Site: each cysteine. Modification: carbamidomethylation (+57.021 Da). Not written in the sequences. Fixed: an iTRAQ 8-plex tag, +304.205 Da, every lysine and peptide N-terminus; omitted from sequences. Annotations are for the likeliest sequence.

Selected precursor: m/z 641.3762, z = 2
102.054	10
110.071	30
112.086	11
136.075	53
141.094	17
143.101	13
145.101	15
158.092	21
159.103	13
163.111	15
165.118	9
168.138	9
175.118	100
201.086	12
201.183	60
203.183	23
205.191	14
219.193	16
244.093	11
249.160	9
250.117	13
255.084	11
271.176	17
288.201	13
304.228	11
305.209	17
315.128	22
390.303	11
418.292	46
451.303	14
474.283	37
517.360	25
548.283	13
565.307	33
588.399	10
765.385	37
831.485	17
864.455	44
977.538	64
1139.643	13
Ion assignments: 175.118 [y1], 288.201 [y2], 565.307 [y4], 765.385 [y6], 864.455 [y7], 418.292 [b1], 517.360 [b2], 588.399 [b3], 831.485 [b5], 158.092 [y1-NH3], 271.176 [y2-NH3], 548.283 [y4-NH3], 390.303 [a1], 201.086 [AE internal], 244.093 [EN internal], 315.128 [AEN internal], 102.054 [imm. E], 112.086 [imm. R-NH3], 136.075 [imm. Y], 305.209 [tag ion]
Sequences that fit:
1) LVAENYLR (confidence 0.99)
Modified residues: only the fixed ones
Precursor mass error: -1.3 ppm
Intensity explained: 56%
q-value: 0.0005
Protein's organism: Phaeodactylum tricornutum

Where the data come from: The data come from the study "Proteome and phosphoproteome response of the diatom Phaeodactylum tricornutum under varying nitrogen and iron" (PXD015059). Sampled organism(s): Phaeodactylum tricornutum. Recorded for this sample: material: cells. Enzymatic digestion was performed using trypsin. The instrument was LTQ Orbitrap Velos.